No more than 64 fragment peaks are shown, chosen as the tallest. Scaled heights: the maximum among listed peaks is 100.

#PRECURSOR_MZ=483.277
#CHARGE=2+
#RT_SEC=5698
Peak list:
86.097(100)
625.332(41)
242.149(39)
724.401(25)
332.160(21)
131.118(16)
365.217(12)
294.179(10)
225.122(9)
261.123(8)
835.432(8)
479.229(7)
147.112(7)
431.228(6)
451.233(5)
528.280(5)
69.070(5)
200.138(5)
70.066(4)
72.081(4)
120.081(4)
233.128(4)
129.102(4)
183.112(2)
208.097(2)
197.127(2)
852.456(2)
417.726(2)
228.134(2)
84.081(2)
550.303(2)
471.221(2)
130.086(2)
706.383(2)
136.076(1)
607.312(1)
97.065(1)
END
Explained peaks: 70.066 = immonium P, 72.081 = immonium V, 84.081 = immonium K-NH3, 86.097 = immonium L/I, 120.081 = immonium F, 129.102 = y1-H2O, 130.086 = y1-NH3, 136.076 = immonium Y, 147.112 = y1, 197.127 = VP internal, 200.138 = QV-CO internal, 225.122 = b2-NH3, 228.134 = QV internal, 233.128 = PY-CO internal, 242.149 = b2, 261.123 = PY internal, 294.179 = y2, 332.160 = PYA internal, 365.217 = y3, 431.228 = VPYA internal, 479.229 = PYAF internal, 528.280 = y4, 625.332 = y5, 724.401 = y6, 835.432 = y7-NH3, 852.456 = y7
Proposed peptide: IQVPYAFK
Confidence: confident
Theoretical neutral mass: 964.5382 Da
Explained intensity: 89%
Cleavages seen: 7 of 7
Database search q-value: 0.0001
Measured neutral mass: 964.539 Da
Residues the ladder does not order: none

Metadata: Digestion enzyme: trypsin. The mass spectrometer used for acquisition was Q Exactive Plus.